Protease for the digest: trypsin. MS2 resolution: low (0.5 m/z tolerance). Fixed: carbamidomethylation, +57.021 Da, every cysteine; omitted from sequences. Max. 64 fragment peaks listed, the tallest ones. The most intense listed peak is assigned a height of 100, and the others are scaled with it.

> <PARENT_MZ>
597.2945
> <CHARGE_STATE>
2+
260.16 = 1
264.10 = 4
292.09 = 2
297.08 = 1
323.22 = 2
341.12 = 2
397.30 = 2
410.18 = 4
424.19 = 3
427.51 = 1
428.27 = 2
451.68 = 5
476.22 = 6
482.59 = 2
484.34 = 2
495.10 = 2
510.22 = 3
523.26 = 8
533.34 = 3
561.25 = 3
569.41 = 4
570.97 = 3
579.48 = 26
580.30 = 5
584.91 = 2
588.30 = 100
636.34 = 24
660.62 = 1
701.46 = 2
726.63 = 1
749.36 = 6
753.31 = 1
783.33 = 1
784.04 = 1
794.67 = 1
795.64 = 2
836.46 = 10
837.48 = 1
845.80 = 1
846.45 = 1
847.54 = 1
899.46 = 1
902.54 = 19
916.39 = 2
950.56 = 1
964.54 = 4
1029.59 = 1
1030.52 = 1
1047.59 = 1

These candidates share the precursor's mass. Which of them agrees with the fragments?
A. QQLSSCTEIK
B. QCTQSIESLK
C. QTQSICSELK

C, QTQSICSELK. Tally of matched b and y ions: 3 for A, 5 for B and 9 for C.

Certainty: 0.99
Peak labels: 428.27 b4-NH3, 476.22 y4, 533.34 y9++, 588.30 precursor-H2O++, 636.34 y5, 749.36 y6, 836.46 y7, 837.48 y7 13C, 916.39 b8-H2O, 964.54 y8